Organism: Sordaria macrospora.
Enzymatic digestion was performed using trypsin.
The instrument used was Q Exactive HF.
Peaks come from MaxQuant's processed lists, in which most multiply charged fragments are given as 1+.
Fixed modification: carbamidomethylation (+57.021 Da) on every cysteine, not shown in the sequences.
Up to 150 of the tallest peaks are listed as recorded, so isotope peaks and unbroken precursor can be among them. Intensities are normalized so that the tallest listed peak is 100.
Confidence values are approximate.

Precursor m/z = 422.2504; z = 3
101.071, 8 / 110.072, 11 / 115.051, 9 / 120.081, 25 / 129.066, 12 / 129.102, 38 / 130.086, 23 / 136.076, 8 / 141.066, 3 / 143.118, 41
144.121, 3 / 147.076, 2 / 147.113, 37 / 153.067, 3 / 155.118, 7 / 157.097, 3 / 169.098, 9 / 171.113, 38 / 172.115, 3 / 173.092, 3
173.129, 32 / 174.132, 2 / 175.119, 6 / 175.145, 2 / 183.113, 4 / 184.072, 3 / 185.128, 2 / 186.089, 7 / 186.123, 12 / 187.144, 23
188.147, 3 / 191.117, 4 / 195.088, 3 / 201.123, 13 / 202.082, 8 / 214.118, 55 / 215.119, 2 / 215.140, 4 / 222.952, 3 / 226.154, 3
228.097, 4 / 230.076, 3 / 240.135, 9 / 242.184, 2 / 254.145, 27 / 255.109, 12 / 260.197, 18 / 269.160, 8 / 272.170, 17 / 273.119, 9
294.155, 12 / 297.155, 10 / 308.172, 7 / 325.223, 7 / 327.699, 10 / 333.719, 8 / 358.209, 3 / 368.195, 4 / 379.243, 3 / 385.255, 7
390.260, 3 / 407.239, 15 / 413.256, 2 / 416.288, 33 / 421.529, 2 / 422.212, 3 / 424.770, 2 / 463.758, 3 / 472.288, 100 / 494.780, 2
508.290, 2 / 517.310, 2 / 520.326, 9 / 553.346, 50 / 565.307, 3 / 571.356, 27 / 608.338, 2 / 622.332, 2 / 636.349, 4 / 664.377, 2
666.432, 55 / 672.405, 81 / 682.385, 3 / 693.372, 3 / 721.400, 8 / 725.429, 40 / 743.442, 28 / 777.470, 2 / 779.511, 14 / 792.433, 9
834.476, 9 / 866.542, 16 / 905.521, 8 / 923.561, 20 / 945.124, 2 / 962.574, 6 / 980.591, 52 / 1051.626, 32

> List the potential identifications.
GGVAGGSILHGVLK
Match probability: 99%

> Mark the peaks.
imm H (110.072); b2 (115.051); y1-H2O (129.102); y1-NH3 (130.086); y1 (147.113); internal GGS-H2O (184.072); internal AGG (186.089); a3 (186.123); internal GGS (202.082); b3 (214.118); y2-H2O (242.184); y2 (260.197); internal AGGS (273.119); internal HGV (294.155); internal LHG (308.172); y6^2 (333.719); y7^2 (390.260); internal LHGV (407.239); y4 (416.288); y8-H2O^2 (424.770); y11-H2O^2 (517.310); y5 (553.346); y6 (666.432); y7 (779.511); y8 (866.542); y9 (923.561); y10-H2O (962.574); y10 (980.591); y11 (1051.626)

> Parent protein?
Eukaryotic translation initiation factor 2 subunit gamma (SMACR_00630, A0A8S8ZV65), residues 318 to 331.

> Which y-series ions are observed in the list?
y1, y2, y4, y5, y6, y7, y8, y9, y10 and y11.

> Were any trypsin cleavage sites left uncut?
Zero.